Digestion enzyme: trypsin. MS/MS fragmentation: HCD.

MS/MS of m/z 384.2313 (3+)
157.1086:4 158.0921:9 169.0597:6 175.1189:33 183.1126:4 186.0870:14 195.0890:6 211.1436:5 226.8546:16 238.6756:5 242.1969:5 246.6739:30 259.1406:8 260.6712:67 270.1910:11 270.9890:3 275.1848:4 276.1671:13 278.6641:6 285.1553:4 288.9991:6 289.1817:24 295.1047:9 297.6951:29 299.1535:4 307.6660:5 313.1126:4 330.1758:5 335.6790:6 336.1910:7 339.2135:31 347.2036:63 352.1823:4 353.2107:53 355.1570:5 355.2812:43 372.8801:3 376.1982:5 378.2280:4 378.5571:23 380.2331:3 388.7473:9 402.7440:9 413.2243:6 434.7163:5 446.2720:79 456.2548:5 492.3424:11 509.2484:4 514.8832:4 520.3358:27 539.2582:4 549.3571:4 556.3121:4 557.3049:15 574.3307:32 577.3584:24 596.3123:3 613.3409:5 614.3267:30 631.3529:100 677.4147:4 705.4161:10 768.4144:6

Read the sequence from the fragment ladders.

In neutral form, the 3+ precursor at m/z 384.2313 has a mass of 1149.672 Da.

y series, read from the C-terminus, beginning at water plus a proton (19.018):
y1 175.1189: +156.1011 = R
y2 276.1671: +101.0482 = T
y3 347.2036: +71.0365 = A
y4 446.2720: +99.0684 = V
y5 574.3307: +128.0587 = Q
y6 631.3529: +57.0222 = G
y7 768.4144: +137.0615 = H
Whole peptide (MH+) minus the last y ion: 382.26 = a stretch of undetermined residues

The b ions, taken from the N-terminus, build up from a proton (1.007):
b2 270.1910: +269.1837 = a gap consistent with L/I + R
b4 520.3358: +250.1448 = a gap consistent with H + L/I
b5 577.3584: +57.0226 = G
b6 705.4161: +128.0577 = Q

From b 270.1910, y 768.4144 and the neutral mass: 113.08 = L/I

From these steps alone: (269.1837 Da)LHGQVATR. L = Leu or Ile.

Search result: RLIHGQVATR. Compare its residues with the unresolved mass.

- RL: calculated 269.185, observed 269.1837
Whole peptide: calculated 1149.673 Da, measured 1149.672.

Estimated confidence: confident
Ions assigned: 631.3529 = y6; 446.2720 = y4; 260.6712 = b4++; 347.2036 = y3; 353.2107 = b6++; 355.2812 = a3; 175.1189 = y1; 574.3307 = y5; 614.3267 = y6-NH3; 520.3358 = b4; 577.3584 = b5; 289.1817 = b5++; 378.5571 = parent-NH3+++; 557.3049 = y5-NH3; 186.0870 = internal-GQ; 276.1671 = y2; 270.1910 = b2; 492.3424 = a4; 705.4161 = b6; 402.7440 = b7++; 158.0921 = y1-NH3; 259.1406 = y2-NH3; 195.0890 = internal-HG; 768.4144 = y7; 278.6641 = y5-H2O++; 242.1969 = a2; 376.1982 = y7-NH3++; 307.6660 = y6-NH3++; 330.1758 = y3-NH3; 613.3409 = y6-H2O; 378.2280 = parent-H2O+++; 285.1553 = internal-GQV; 157.1086 = y1-H2O